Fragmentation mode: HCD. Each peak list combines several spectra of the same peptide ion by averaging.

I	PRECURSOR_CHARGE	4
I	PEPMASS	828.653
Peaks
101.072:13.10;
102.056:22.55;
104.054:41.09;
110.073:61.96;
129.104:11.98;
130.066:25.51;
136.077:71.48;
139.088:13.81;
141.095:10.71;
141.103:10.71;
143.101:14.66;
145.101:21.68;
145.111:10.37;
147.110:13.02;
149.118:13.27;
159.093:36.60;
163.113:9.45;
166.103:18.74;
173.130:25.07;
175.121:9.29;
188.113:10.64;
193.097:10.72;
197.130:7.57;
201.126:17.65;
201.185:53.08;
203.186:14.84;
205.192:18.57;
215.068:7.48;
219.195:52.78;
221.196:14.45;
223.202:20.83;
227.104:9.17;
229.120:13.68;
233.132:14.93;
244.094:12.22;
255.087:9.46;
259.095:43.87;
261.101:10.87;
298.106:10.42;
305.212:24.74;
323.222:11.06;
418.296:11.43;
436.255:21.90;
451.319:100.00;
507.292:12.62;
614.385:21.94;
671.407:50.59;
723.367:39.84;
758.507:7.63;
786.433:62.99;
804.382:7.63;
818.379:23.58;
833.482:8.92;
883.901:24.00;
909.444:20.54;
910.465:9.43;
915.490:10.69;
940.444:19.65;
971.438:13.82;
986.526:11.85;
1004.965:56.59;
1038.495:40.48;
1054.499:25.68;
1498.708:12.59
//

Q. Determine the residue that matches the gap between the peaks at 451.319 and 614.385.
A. Taking the difference yields 163.066, in agreement with tyrosine (Y), residue mass 163.063.

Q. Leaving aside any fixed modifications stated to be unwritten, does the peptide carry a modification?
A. Yes: an iTRAQ 8-plex tag on the N-terminus and an iTRAQ 8-plex tag on K23.

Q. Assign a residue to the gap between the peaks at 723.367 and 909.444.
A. Subtraction gives 186.077, which matches the residue mass of tryptophan (W) (186.079).

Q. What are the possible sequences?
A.
1. (+304.21)-MATDWEPYAEHMLEVMSSIDGYK(+304.21)	near certain, 99%

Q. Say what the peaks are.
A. 451.319 y1, 614.385 y2, 671.407 y3, 786.433 y4, 436.255 b1, 507.292 b2, 723.367 b4, 909.444 b5, 1038.495 b6, 818.379 b11++, 883.901 b12++, 940.444 b13++, 1004.965 b14++, 1054.499 b15++, 173.130 int(SI-CO), 201.126 int(SI), 227.104 int(EP), 229.120 int(EV), 102.056 immonium E, 104.054 immonium M, 110.073 immonium H, 136.077 immonium Y, 159.093 immonium W, 305.212 tag ion